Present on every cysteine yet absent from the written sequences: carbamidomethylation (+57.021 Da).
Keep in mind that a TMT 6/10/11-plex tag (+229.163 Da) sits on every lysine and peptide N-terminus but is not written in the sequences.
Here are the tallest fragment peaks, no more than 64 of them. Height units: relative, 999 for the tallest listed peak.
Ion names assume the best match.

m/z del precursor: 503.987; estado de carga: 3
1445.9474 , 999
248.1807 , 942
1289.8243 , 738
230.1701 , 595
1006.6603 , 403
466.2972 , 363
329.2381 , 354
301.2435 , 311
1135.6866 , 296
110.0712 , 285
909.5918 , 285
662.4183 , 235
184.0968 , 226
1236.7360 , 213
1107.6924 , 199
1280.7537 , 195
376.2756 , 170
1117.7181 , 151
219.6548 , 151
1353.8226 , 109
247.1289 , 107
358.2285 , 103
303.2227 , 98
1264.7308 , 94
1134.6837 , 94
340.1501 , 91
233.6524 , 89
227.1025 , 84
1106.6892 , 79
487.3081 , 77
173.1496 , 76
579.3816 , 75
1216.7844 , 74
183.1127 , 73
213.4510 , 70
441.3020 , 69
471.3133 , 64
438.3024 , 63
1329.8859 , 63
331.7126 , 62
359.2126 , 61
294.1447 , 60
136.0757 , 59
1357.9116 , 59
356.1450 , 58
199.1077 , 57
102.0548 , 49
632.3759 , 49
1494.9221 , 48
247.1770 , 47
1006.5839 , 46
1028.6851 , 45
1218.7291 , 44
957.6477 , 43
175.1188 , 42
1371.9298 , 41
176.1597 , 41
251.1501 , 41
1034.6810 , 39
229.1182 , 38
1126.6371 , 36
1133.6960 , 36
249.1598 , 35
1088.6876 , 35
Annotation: 376.28 [y1]; 1034.68 [y5]; 329.24 [b1]; 1134.68 [b6]; 1117.72 [y6-CH4SO]; 301.24 [a1]; 1106.69 [a6]; 230.17 [cleaved tag]
Candidates, best first:
  VM[Oxidation]MVAKK (likely)
  VMM[Oxidation]VAKK (long shot)
The peaks do not settle the modification site.
Organism: Homo sapiens

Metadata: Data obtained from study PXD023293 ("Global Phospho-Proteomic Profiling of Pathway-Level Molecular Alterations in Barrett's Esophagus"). The biological source of the sample is Homo sapiens. Recorded for this sample: material: esophageal biopsy; multiplexed: Barrett's esophagus, paired adjacent normal and non-Barrett's control biopsies. The peptides come from proteins digested with trypsin. Instrument = Q Exactive HF-X. Fragments with a clear isotope pattern were recalculated as singly charged ions.